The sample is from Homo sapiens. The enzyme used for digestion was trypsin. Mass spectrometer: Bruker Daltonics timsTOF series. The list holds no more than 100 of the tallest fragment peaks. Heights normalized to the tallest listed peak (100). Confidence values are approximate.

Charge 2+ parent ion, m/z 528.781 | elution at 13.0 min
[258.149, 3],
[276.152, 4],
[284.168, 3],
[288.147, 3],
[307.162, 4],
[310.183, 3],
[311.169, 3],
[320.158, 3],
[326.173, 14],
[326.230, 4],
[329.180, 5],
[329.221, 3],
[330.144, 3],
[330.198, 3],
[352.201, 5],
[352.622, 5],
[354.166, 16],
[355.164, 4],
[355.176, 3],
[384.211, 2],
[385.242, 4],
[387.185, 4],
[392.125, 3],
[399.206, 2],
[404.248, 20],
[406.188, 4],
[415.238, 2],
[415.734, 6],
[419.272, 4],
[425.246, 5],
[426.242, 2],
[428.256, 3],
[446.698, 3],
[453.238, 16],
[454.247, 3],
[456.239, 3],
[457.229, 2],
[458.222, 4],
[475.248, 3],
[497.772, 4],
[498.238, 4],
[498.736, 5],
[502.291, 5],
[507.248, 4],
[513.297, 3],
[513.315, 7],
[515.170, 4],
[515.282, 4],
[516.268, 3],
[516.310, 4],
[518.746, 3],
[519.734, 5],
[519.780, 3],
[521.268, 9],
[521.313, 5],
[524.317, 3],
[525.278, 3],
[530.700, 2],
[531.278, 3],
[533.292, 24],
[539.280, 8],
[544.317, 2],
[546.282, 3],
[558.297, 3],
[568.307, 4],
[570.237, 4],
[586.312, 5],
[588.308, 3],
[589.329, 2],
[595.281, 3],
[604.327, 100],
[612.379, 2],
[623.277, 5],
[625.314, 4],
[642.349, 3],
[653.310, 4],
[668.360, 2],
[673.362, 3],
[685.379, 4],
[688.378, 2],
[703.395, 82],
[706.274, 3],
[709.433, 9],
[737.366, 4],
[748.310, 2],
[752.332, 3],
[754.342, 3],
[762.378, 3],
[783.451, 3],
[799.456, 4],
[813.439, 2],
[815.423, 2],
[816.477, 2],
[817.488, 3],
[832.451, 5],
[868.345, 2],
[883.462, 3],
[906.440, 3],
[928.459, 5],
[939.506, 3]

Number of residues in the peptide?
9 amino acid residues.

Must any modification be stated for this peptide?
Yes. What should be reported: cyclisation to pyroglutamate on the N-terminus.

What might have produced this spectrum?
[-17.0265]-QEIVAEKEK 0.99

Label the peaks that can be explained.
276.152 [y2+], 311.169 [int AEK-H2O], 326.173 [a3+], 329.180 [int AEK], 352.201 [y6++], 354.166 [b3+], 387.185 [int EKE], 404.248 [y3+], 458.222 [int AEKE], 515.282 [y4-H2O+], 516.268 [y4-NH3+], 533.292 [y4+], 586.312 [y5-H2O+], 604.327 [y5+], 625.314 [a6+], 653.310 [b6+], 685.379 [y6-H2O+], 703.395 [y6+], 799.456 [y7-NH3+], 816.477 [y7+]